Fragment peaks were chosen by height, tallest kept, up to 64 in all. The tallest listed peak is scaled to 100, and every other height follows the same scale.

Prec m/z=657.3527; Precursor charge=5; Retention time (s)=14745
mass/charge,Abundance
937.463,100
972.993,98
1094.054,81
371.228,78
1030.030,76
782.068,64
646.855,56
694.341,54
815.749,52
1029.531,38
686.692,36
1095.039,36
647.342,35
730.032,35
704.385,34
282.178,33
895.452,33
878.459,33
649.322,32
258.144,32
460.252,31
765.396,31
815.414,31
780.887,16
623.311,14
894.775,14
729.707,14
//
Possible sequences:
1. ISVAIVGAGATGVELAAELHHAAHELAAYGLDR	90%
Modifications: none | Chemical formula: C145H232N42O45 | Monoisotopic mass: 3281.7157 Da | Share of listed intensity explained: 71% | Cleavages seen: 12 of 32 | Source protein: NADH dehydrogenase (ndh, Q88Q70) | Residues: 168-200 | Protein's organism: Pseudomonas putida | Order not fixed by the main ion series: I1-A4, I5-A10, T11-V13, A17-L19, H20-E25, G30-R33
Annotation: 937.463 = y17²⁺, 972.993 = y18²⁺, 1094.054 = y20²⁺, 371.228 = b4, 1030.030 = y19²⁺ isotope, 694.341 = y6, 815.749 = y23³⁺ isotope, 1029.531 = y19²⁺, 686.692 = y19³⁺, 282.178 = b3-H2O, 878.459 = y8, 258.144 = int. SVA, 460.252 = y4, 765.396 = y7, 815.414 = y23³⁺, 780.887 = y14²⁺, 623.311 = y5, 729.707 = y20³⁺

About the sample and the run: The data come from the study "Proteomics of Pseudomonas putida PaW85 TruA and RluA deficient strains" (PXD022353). Sample: Pseudomonas putida KT2440. Sample details: strain: PaW85 (KT2440 isogenic); material: whole cells; genotype: wild type; medium: M9 glucose + casamino acids; time: mid-log phase. The proteins were cleaved with trypsin. The instrument was LTQ Orbitrap XL.